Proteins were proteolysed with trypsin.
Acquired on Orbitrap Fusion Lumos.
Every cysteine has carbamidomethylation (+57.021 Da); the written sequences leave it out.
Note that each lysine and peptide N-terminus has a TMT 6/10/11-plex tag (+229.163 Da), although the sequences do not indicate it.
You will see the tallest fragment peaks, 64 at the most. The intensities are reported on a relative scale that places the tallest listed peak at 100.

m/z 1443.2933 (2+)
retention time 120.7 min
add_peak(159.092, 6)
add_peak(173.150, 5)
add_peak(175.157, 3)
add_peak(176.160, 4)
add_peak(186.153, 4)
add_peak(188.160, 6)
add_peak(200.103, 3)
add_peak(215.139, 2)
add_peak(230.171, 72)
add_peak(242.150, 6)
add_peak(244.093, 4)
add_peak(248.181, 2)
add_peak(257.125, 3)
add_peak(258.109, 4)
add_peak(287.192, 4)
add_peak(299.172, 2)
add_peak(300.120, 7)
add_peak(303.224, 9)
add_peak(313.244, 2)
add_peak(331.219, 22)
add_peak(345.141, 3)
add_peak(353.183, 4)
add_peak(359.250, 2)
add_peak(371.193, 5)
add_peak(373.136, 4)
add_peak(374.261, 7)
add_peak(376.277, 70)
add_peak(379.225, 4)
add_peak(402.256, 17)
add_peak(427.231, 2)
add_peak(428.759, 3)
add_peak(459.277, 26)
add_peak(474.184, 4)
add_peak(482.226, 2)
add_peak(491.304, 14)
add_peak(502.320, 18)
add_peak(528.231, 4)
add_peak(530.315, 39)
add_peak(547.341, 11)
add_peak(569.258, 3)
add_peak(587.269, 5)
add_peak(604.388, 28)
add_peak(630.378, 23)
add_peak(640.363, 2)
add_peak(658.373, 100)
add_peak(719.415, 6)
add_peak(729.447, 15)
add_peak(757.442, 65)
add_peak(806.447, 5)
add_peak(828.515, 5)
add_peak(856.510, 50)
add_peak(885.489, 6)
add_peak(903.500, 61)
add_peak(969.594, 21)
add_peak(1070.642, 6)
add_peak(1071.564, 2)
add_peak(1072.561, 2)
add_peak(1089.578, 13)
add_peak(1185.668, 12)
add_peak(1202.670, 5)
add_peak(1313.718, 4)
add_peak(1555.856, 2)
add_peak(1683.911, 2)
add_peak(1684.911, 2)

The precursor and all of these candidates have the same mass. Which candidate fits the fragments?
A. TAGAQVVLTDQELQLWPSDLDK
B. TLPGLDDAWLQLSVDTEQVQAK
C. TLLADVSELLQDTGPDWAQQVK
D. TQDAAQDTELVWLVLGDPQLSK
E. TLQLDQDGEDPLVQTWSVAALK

A = TAGAQVVLTDQELQLWPSDLDK. Looking at matched b and y ions, we get 21 for A, 2 for B, 2 for C, 3 for D and 2 for E.

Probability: 99%
Peak annotations: 376.277 = y1 | 491.304 = y2 | 604.388 = y3 | 719.415 = y4 | 806.447 = y5 | 903.500 = y6 | 1089.578 = y7 | 1202.670 = y8 | 331.219 = b1 | 402.256 = b2 | 459.277 = b3 | 530.315 = b4 | 658.373 = b5 | 757.442 = b6 | 856.510 = b7 | 969.594 = b8 | 1070.642 = b9 | 1185.668 = b10 | 1313.718 = b11 | 1555.856 = b13 | 1683.911 = b14 | 359.250 = y1-NH3 | 885.489 = y6-H2O | 1071.564 = y7-H2O | 1072.561 = y7-NH3 | 640.363 = b5-H2O | 303.224 = a1 | 374.261 = a2 | 502.320 = a4 | 630.378 = a5 | 729.447 = a6 | 828.515 = a7 | 200.103 = AQ internal | 215.139 = LT internal | 242.150 = LQ internal | 244.093 = DQ internal | 257.125 = GAQ internal | 258.109 = QE internal | 299.172 = AQV internal | 300.120 = PSD internal | 345.141 = TDQ internal | 353.183 = QEL-H2O internal | 371.193 = QEL internal | 373.136 = DQE internal | 474.184 = TDQE internal | 528.231 = PSDLD internal | 159.092 = Imm-W | 230.171 = cleaved tag | 1684.911 = b14 M+1